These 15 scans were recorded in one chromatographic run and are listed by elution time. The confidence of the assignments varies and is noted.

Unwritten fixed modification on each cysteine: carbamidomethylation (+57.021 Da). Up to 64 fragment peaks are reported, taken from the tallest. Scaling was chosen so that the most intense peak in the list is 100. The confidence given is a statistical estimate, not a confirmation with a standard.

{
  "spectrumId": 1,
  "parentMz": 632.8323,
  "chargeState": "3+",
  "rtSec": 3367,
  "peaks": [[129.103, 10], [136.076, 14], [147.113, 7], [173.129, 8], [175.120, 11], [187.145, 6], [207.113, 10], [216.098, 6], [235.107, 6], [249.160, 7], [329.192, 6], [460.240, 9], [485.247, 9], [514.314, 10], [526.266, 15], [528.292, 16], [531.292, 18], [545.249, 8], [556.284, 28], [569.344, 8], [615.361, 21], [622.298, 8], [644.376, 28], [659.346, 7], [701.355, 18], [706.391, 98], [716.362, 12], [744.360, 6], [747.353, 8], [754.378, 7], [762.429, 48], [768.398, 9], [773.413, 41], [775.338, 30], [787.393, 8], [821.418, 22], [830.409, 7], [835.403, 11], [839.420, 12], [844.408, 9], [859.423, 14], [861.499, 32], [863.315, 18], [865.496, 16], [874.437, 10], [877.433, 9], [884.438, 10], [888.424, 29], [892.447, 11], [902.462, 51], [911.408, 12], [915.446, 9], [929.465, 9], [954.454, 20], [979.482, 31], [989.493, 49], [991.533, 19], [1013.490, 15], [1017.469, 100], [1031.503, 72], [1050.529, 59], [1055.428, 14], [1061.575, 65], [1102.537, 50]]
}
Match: none found

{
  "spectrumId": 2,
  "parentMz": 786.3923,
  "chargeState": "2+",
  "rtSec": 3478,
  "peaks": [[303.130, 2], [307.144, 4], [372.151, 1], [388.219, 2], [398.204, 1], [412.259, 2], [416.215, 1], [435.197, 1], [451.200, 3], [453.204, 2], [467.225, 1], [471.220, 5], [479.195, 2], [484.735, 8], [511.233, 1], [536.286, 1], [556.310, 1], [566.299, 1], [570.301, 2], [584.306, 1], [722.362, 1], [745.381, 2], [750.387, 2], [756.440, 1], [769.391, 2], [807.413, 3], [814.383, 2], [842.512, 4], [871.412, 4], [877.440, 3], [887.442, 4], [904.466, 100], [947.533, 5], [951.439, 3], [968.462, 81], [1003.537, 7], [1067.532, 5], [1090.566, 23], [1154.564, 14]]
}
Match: unknown
Some peaks fit a peptide that may have been co-isolated: STGGISVPGPM(ox)GPSGPR (2+), giving 303.13: b4, 416.22: b5, 570.30: y6, 814.38: y8, 871.41: y9, 968.46: y10, 1067.53: y11, 1154.56: y12

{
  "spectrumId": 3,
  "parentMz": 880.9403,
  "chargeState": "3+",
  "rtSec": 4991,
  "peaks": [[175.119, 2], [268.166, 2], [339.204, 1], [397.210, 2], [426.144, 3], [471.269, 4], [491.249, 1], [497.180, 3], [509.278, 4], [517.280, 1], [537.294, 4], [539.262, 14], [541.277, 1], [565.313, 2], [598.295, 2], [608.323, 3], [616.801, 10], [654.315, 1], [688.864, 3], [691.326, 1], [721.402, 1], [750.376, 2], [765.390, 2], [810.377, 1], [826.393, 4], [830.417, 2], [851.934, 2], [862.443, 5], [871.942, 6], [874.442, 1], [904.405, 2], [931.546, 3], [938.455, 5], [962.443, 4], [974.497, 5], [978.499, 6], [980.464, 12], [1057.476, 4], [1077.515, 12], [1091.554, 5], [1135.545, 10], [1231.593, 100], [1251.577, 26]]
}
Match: unknown
Some peaks fit a peptide that may have been co-isolated: TGTPGLPGPPGPMGPPGDR (2+), giving 175.12: y1, 541.28: y5, 598.30: y6, 826.39: y8, 980.46: y10, 1077.52: y11, 1231.59: y13

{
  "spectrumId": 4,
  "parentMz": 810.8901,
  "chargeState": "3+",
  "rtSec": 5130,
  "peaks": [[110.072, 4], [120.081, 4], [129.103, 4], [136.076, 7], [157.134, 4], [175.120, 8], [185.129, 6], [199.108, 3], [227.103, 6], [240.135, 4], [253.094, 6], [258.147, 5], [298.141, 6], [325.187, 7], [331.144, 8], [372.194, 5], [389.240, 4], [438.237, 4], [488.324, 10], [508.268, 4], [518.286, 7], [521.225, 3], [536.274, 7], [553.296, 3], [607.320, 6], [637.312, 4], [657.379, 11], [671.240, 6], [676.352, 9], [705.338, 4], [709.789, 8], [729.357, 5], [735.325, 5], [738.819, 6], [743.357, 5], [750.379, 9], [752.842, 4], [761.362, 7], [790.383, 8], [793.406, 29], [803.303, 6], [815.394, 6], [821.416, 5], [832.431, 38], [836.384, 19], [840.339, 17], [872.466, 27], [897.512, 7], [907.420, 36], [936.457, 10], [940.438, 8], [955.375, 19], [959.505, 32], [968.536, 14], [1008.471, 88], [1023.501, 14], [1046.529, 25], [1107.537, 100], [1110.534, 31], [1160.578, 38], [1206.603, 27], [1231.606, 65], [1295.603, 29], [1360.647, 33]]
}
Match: no peptide assigned
Some peaks fit a peptide that may have been co-isolated: AIACVVTACSAELEK (2+), giving 185.13: b2, 389.24: y3, 676.35: y6, 836.38: y7, 907.42: y8, 1008.47: y9, 1107.54: y10, 1206.60: y11

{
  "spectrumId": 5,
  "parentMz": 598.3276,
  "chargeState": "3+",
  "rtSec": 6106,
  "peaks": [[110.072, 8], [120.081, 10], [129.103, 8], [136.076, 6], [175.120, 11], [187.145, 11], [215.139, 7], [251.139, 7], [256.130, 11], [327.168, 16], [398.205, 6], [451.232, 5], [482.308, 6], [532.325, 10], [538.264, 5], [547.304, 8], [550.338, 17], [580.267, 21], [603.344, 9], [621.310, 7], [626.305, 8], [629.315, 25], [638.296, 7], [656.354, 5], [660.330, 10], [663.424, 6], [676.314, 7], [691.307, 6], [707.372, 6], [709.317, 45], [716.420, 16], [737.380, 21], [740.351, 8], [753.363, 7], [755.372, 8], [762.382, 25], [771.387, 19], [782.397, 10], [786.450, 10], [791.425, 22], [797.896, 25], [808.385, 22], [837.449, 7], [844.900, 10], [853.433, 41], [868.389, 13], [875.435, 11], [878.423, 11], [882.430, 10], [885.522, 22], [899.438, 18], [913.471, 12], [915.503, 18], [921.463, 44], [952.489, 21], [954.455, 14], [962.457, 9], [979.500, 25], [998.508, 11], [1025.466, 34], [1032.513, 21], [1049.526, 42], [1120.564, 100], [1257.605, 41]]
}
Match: no reliable match
Some peaks fit a peptide that may have been co-isolated: TSDEVHAQLVEEFER (3+), giving 175.12: y1, 451.23: y3, 709.32: y5, 808.39: y6, 921.46: y7, 1049.53: y8, 1120.56: y9

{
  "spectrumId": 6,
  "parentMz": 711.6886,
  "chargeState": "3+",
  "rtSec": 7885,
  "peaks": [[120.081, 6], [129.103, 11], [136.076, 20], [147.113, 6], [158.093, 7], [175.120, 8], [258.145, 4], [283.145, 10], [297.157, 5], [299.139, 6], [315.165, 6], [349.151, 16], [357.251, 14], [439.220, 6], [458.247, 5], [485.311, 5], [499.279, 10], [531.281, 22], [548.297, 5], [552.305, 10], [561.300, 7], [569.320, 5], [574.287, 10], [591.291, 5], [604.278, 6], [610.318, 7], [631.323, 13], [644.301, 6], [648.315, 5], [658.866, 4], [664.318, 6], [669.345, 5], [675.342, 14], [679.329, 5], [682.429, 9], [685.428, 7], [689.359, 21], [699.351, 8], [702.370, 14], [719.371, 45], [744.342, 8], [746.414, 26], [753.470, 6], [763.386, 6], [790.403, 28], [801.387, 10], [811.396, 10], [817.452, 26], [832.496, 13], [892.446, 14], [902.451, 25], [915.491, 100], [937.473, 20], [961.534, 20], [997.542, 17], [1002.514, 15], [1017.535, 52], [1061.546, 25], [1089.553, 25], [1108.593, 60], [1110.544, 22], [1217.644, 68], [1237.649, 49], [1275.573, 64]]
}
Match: VLCEELSAAASSPVSAGLESR [probable]
Theoretical neutral mass: 2132.0419 Da; Mass error: +0.9 ppm; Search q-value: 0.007; Order not fixed by the main ion series: V1-A10, P13-V14, S15-A16, G17-S20
Peak annotations: 915.49: y9, 719.37: y7, 1089.55: y11, 1002.51: y10, 175.12: y1, 158.09: y1-NH3, 561.30: y5, 458.25: y9²⁺

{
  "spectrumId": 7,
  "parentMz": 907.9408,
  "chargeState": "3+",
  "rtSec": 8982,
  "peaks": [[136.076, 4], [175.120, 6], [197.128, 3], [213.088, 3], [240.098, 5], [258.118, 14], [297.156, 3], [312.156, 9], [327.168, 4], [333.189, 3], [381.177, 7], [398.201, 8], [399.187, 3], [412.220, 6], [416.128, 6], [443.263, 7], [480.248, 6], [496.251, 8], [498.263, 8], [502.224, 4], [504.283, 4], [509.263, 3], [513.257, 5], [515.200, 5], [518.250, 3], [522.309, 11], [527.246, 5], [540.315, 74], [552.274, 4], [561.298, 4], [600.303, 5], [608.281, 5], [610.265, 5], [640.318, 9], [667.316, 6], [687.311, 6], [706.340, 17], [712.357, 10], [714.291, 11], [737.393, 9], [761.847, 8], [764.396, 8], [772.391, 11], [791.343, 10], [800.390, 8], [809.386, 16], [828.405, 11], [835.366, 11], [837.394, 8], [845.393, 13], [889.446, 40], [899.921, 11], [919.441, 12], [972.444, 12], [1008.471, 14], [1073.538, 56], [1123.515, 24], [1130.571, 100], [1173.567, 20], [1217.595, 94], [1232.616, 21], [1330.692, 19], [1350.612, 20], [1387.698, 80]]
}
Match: no reliable match

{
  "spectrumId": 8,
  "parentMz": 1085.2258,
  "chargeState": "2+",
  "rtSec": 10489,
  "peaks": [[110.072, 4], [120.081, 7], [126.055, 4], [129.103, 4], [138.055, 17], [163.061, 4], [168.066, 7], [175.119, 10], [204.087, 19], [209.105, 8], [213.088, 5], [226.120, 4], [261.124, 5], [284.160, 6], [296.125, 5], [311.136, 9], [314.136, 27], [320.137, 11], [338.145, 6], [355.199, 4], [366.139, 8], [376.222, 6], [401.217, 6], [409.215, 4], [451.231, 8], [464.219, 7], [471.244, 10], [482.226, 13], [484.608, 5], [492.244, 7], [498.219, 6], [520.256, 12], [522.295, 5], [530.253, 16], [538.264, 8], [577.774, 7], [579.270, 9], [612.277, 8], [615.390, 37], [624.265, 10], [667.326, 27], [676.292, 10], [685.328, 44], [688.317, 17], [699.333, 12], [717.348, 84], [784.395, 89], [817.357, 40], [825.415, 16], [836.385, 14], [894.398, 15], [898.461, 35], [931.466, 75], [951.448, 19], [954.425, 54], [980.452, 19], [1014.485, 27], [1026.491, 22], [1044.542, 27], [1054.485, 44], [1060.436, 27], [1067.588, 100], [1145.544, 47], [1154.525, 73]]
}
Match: unassigned

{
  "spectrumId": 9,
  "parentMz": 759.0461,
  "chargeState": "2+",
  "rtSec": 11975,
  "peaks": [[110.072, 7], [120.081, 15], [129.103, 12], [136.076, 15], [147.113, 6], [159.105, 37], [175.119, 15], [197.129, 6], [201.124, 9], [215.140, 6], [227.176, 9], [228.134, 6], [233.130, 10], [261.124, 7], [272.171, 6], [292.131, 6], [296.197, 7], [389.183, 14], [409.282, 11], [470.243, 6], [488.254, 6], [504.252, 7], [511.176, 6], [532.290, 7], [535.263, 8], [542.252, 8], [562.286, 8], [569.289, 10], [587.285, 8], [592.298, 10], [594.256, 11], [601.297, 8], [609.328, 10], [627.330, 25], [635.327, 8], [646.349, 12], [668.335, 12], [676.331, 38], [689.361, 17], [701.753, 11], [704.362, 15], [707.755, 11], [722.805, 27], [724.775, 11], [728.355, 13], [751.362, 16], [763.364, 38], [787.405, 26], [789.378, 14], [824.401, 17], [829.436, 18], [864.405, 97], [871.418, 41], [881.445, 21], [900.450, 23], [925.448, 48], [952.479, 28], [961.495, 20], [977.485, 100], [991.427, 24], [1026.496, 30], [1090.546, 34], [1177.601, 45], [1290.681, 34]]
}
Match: not identified

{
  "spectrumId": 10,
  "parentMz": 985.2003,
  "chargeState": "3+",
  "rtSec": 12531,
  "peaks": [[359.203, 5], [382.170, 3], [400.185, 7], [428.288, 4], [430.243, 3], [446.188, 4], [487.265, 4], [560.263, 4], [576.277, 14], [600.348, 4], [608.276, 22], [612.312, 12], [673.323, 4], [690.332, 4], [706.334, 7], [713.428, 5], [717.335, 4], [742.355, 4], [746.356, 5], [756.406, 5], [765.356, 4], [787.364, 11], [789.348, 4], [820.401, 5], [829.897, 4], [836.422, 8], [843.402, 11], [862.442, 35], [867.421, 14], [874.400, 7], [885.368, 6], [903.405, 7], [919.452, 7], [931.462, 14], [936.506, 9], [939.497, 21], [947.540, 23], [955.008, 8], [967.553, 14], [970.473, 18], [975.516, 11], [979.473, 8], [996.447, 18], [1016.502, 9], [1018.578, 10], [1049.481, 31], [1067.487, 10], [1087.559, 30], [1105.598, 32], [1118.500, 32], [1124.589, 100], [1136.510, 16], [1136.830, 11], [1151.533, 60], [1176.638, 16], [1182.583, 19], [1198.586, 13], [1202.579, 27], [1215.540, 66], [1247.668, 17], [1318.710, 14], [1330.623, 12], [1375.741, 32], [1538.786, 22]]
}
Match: none found
Some peaks fit a peptide that may have been co-isolated: LSTEQFPVSSPLEYGAAASAPHLLQPSR (3+), giving 359.20: y3, 487.27: y4, 600.35: y5, 713.43: y6, 947.54: y8, 1018.58: y9, 1375.74: y14

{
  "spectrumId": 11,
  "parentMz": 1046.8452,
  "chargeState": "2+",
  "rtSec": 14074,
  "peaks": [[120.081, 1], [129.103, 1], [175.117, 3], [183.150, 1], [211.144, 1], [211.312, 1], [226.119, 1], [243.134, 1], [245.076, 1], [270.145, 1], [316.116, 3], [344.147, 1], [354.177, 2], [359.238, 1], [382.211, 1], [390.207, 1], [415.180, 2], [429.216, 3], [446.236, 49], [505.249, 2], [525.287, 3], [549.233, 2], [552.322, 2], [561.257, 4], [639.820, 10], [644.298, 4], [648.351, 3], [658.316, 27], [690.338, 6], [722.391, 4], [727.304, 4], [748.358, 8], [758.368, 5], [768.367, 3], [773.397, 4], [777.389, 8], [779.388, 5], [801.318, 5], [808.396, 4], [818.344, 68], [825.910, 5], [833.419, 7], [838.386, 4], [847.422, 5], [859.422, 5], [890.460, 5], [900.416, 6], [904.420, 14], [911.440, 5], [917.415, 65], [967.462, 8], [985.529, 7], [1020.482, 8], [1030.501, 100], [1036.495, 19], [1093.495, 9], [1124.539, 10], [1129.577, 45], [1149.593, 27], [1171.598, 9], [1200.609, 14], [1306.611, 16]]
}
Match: unidentified

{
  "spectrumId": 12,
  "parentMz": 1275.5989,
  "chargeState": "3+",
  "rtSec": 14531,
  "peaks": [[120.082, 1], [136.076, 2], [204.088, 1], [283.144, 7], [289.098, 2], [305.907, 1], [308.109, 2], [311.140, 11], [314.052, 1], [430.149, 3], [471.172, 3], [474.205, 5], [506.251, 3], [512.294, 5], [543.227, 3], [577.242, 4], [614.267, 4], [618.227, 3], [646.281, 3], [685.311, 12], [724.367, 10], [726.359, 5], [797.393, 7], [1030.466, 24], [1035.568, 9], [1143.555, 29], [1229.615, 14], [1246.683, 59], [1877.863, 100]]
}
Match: no peptide assigned

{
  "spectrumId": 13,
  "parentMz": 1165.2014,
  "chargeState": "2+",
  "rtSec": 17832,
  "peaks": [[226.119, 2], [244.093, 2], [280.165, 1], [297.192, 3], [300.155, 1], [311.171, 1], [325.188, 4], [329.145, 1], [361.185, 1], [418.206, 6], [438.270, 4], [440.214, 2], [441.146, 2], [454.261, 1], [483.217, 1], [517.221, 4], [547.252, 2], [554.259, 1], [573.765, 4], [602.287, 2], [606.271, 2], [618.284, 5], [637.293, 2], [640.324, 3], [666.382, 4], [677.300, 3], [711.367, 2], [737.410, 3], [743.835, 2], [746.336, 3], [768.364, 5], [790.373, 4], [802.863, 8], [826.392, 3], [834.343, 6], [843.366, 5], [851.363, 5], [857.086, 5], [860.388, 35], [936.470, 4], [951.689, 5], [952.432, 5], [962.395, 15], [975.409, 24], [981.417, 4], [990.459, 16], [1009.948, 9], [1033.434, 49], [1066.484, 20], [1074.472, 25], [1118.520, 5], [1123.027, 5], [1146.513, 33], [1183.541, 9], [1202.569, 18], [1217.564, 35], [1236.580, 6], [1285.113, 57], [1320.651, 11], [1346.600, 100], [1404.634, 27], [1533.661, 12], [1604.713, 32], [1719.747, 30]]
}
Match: no peptide assigned

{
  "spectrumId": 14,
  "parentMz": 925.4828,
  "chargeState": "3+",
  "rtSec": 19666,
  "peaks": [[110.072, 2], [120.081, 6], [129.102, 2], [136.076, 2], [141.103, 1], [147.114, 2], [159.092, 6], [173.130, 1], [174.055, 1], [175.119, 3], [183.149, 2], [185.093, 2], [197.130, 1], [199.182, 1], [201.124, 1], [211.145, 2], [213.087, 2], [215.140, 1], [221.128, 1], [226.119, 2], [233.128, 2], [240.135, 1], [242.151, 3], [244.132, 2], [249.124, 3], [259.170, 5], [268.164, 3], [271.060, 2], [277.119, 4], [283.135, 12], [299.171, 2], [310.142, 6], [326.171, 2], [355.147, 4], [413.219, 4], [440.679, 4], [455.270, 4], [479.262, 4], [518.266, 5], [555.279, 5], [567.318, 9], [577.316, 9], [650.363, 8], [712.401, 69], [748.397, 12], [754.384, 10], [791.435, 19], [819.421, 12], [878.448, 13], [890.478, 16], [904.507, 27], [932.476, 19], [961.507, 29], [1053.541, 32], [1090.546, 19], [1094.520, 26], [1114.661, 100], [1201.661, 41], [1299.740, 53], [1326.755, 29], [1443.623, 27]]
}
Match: no peptide assigned

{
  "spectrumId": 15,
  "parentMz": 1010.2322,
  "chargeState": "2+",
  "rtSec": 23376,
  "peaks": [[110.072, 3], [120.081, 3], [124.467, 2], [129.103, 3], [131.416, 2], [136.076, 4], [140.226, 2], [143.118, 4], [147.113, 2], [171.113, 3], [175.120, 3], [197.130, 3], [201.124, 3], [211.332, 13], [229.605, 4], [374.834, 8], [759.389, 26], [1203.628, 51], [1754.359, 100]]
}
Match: no reliable match

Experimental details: Species in the dataset: Homo sapiens and Toxoplasma gondii RH. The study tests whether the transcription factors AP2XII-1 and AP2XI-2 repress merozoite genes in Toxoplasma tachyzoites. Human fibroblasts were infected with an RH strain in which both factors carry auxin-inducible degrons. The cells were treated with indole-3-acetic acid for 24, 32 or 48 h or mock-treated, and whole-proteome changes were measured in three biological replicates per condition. The protein sample was treated with trypsin for digestion. Acquisition was done on Q Exactive HF.